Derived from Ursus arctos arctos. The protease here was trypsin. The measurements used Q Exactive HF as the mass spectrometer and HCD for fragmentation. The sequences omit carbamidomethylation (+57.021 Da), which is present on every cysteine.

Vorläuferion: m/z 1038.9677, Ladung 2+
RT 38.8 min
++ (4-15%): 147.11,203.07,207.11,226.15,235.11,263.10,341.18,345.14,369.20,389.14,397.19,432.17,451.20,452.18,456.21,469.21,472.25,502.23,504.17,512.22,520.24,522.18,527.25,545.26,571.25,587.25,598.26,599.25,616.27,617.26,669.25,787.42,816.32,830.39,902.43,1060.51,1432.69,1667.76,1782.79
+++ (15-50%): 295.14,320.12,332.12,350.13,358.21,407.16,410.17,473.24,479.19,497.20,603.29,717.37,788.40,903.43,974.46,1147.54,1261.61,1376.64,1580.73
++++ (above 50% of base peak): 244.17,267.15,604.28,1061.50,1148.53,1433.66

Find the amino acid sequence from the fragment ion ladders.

Charge 2+ and m/z 1038.9677 put the neutral mass of the precursor at 2075.921 Da.

From the C-terminus, the y series, with water plus one proton (19.018) as its origin:
y1 147.11: +128.09 = K
y2 244.17: +97.06 = P
y3 358.21: +114.04 = N
y4 473.24: +115.03 = perhaps D
y5 604.28: +131.04 = M
y6 717.37: +113.09 = L/I
y7 788.40: +71.03 = A
y8 903.43: +115.03 = D
y9 974.46: +71.03 = A
y10 1061.50: +87.04 = S
y11 1148.53: +87.03 = S
y12 1261.61: +113.08 = L/I
y13 1376.64: +115.03 = D
y14 1433.66: +57.02 = G
y15 1580.73: +147.07 = F
y16 1667.76: +87.03 = S
y17 1782.79: +115.03 = D
Going from the last y ion to the whole peptide (MH+): 294.14 = perhaps F + F

b ladder as read from the N-terminus, with a proton (1.007) as the base:
b2 295.14: +294.13 = perhaps F + F
b3 410.17: +115.03 = D
b4 497.20: +87.03 = S
b? 816.32: +319.12 = residues not identified by this step

Putting the steps together: (294.13 Da)DSFGDLSSADALM(115.03 Da)NPK. This is not a full sequence. L is written for L/I.

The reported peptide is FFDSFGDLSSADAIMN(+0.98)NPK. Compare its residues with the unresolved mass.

FF accounts for the 294.13 gap (calc. 294.137).
N(+0.98) accounts for the 115.03 gap (calc. 115.027).
Total: 2075.915 Da calculated, 2075.921 Da from the precursor.

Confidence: good
Peak assignments:
| m/z | ion |
|---|---|
| 147.11 | y(1) |
| 244.17 | y(2) |
| 358.21 | y(3) |
| 473.24 | y(4) |
| 604.28 | y(5) |
| 717.37 | y(6) |
| 788.40 | y(7) |
| 903.43 | y(8) |
| 974.46 | y(9) |
| 1061.50 | y(10) |
| 1148.53 | y(11) |
| 1261.61 | y(12) |
| 1376.64 | y(13) |
| 1433.66 | y(14) |
| 1580.73 | y(15) |
| 1667.76 | y(16) |
| 1782.79 | y(17) |
| 295.14 | b(2) |
| 410.17 | b(3) |
| 497.20 | b(4) |
| 816.32 | b(7) |
| 226.15 | y(2)-H2O |
| 341.18 | y(3)-NH3 |
| 456.21 | y(4)-NH3 |
| 587.25 | y(5)-NH3 |
| 479.19 | b(4)-H2O |
| 267.15 | a(2) |
| 469.21 | a(4) |
| 203.07 | internal DS |
| 207.11 | internal SF-CO |
| 235.11 | internal SF |
| 263.10 | internal FD |
| 320.12 | internal FGD |
| 332.12 | internal FDS-H2O |
| 345.14 | internal SADA |
| 350.13 | internal FDS |
| 407.16 | internal DSFG |